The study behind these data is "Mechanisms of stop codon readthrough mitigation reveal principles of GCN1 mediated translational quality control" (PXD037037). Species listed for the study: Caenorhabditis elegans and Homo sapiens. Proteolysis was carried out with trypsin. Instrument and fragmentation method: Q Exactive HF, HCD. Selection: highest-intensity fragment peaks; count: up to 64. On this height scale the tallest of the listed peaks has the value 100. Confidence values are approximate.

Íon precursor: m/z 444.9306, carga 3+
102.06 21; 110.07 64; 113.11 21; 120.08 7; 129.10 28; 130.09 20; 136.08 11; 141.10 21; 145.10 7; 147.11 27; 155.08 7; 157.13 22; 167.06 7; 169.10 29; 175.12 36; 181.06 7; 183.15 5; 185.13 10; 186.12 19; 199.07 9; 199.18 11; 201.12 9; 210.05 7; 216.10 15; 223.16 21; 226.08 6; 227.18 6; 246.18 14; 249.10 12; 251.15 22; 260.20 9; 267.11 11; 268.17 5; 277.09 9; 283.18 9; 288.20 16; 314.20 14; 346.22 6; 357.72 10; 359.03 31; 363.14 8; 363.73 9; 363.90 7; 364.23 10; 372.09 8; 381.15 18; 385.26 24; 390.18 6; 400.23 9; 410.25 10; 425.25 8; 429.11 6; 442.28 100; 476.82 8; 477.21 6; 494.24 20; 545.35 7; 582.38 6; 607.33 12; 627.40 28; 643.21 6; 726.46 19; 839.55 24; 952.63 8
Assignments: 175.12: y1 | 288.20: y2 | 385.26: y3 | 442.28: y4 | 627.40: y5 | 314.20: y5++ | 726.46: y6 | 363.73: y6++ | 839.55: y7 | 952.63: y8 | 476.82: y8++ | 545.35: y9++ | 363.90: y9+++ | 381.15: b3 | 494.24: b4 | 607.33: b5 | 425.25: y4-NH3 | 226.08: b2-H2O | 363.14: b3-H2O | 477.21: b4-NH3 | 216.10: a2 | 155.08: internal GP | 199.18: internal LI-CO | 223.16: internal HL-CO | 227.18: internal LI | 249.10: internal EH-H2O | 251.15: internal HL | 267.11: internal EH | 268.17: internal GPI | 364.23: internal HLI | 102.06: imm. E | 110.07: imm. H
Peptide: NEHLIVK(+57.02)GPIR - 90%
Modifications: carbamidomethylation on K7; Chemical formula: C59H101N19O16; Calculated monoisotopic mass: 1331.7674 Da; Matched intensity: 59%